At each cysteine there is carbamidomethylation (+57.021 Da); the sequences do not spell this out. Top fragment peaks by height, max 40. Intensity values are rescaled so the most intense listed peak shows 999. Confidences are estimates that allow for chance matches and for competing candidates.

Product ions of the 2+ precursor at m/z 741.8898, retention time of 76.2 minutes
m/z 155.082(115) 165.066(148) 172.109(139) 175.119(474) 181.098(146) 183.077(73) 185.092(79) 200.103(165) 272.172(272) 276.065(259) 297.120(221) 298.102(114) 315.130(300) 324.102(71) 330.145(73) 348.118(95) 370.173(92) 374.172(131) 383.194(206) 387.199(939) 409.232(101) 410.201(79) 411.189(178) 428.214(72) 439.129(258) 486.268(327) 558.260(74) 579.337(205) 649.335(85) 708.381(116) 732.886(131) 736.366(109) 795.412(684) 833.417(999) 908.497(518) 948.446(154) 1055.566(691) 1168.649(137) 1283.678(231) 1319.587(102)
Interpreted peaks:
y1 175.12
y2 272.17
y3 409.23
y5 579.34
y6 708.38
y7 795.41
y8 908.50
y9 1055.57
y10 1168.65
y11 1283.68
b2 200.10
b3 315.13
b4 428.21
b2-NH3 183.08
b3-H2O 297.12
b3-NH3 298.10
b4-H2O 410.20
b4-NH3 411.19
b5-NH3 558.26
a2 172.11
precursor-H2O²⁺ 732.89
First choice: QADIFISEGLHPR
Certainty: secure, 99%
Calculated monoisotopic mass: 1481.7627 Da
Matched intensity: 53%
From protein: Chaperonin subunit 6a zeta (692796, Q2F6C3)
Species: Bombyx mori
Precursor neutral mass: 1481.765 Da

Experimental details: The material is from Bombyx mori. Experimental condition: material: whole animal; time: egg, freshly laid (white); stage: egg. Protease for the digest: trypsin. Run on Orbitrap Exploris 480, fragmented with HCD.